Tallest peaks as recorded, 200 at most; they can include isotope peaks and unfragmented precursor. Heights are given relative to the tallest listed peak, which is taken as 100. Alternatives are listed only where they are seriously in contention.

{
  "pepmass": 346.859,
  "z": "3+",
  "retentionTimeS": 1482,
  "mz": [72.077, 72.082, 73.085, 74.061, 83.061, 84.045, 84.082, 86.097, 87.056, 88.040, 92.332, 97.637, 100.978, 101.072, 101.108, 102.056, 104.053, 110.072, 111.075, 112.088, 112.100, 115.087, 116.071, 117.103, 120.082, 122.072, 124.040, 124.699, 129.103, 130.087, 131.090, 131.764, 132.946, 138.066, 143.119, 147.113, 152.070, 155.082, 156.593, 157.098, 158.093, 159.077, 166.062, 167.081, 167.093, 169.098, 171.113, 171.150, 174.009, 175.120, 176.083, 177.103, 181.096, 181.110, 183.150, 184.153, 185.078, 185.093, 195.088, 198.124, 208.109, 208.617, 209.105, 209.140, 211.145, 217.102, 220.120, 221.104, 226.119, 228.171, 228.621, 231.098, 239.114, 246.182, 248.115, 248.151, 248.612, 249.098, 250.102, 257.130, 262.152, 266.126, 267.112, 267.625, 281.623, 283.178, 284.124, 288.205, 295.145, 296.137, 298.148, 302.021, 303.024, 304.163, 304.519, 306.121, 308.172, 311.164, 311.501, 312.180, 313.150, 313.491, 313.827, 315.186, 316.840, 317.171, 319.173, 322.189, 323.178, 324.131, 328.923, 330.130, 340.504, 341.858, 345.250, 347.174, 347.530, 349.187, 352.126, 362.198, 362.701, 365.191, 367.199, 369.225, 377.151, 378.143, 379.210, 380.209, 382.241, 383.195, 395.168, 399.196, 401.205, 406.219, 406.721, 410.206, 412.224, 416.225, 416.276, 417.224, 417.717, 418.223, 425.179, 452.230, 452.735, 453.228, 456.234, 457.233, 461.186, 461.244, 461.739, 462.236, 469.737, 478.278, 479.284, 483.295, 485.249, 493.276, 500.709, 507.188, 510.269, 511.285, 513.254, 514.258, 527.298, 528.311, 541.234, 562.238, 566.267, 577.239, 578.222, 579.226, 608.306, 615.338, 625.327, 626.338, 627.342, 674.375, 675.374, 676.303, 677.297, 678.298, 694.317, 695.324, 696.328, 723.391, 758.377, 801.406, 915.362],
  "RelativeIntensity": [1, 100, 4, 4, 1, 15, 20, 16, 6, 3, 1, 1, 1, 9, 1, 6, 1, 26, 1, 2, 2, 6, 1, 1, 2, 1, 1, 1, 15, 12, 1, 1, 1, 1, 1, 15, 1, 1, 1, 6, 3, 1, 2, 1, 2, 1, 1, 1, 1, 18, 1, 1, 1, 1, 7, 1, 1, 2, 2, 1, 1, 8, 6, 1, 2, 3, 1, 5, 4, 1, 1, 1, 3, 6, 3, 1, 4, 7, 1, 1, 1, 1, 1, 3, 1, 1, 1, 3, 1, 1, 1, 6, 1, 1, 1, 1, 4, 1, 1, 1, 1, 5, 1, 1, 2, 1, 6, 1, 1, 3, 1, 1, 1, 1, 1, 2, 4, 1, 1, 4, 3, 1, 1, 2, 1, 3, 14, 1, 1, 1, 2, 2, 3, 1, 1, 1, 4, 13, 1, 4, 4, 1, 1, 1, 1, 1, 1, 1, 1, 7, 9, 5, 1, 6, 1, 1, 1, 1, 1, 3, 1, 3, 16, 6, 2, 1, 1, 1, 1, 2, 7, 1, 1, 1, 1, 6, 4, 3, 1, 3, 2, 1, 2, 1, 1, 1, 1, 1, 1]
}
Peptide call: VQHEEAVVK [highly likely, 85%]
Elemental formula: C45H75N13O15; Species: Mus musculus
Assigned peaks:
72.082: imm(V)
110.072: imm(H)
84.082: imm(K-NH3)
147.113: y1
129.103: y1-H2O
84.045: imm(E-H2O)
130.087: y1-NH3
461.739: y8-NH3²⁺
101.072: imm(Q)
461.244: y8-H2O²⁺
102.056: imm(E)
246.182: y2
462.236: y8-NH3²⁺ isotope
74.061: y1²⁺
73.085: imm(V) isotope
674.375: y6
676.303: b6-H2O
677.297: b6-NH3
694.317: b6
395.168: int(QHE)
695.324: b6 isotope
330.130: int(EEA)
345.250: y3
365.191: b3
678.298: b6-NH3 isotope
406.219: y7²⁺
696.328: b6 2nd isotope
675.374: y6 isotope
101.108: imm(K)
228.171: y2-H2O
131.090: y1-NH3 isotope
111.075: imm(H) isotope
Further peaks fit a co-eluting peptide: SPQPLGGSHR/3 at m/z 345.85, with y1 175.120, b2 185.093, y2 312.180, b3 313.150, b4 410.206, y4 456.234, y5 513.254, y6 626.338, y7 723.391

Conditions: The analysed material came from Mus musculus. Sample details: strain: EL4; tumor type: T cell lymphoma; extract: membrane-enriched fraction. Protease: trypsin. MS/MS on Q Exactive, fragmentation by HCD.